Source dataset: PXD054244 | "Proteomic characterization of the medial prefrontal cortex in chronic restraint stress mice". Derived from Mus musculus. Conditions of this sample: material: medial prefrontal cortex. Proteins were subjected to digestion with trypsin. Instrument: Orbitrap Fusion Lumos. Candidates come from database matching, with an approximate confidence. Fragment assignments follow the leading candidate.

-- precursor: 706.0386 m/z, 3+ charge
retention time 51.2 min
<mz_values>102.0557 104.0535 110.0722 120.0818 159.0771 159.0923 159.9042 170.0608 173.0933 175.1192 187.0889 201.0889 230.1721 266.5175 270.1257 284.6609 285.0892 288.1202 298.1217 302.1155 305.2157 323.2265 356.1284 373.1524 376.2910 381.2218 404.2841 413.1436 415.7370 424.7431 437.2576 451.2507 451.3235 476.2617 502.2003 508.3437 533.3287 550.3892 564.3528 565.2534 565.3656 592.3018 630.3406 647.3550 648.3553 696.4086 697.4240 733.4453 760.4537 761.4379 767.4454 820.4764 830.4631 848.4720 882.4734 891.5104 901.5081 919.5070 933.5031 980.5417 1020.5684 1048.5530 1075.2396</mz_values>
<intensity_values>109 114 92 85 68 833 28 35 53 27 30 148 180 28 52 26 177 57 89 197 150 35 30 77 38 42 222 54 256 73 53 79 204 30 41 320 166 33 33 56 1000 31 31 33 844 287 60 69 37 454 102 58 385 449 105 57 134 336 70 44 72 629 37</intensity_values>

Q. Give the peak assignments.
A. 451.32 = y1 +K(tmtpro), 508.34 = y2 +G, 565.37 = y3 +G, 696.41 = y4 +M, 767.45 = y5 +A, 882.47 = y6 +D, 404.28 = b1 +(tmtpro)-V, 533.33 = b2 +E, 648.36 = b3 +D, 761.44 = b4 +L, 848.47 = b5 +S, 919.51 = b6 +A, 1048.55 = b7 +E, 630.34 = b3-H2O, 830.46 = b5-H2O, 901.51 = b6-H2O, 376.29 = a1, 733.45 = a4, 820.48 = a5, 891.51 = a6, 159.08 = int(SA), 173.09 = int(AE-CO), 201.09 = int(AE), 288.12 = int(SAE), 302.12 = int(WD), 373.15 = int(WDA), 102.06 = immonium E, 104.05 = immonium M, 159.09 = immonium W, 305.22 = cleaved tag

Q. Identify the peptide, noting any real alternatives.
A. (tmtpro)-VEDLSAEWDAMGGK(tmtpro) (confidence 0.99)

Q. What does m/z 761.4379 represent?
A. That's b4 at m/z 761.4379, in other words the first 4 residues (VEDL), charge 1+.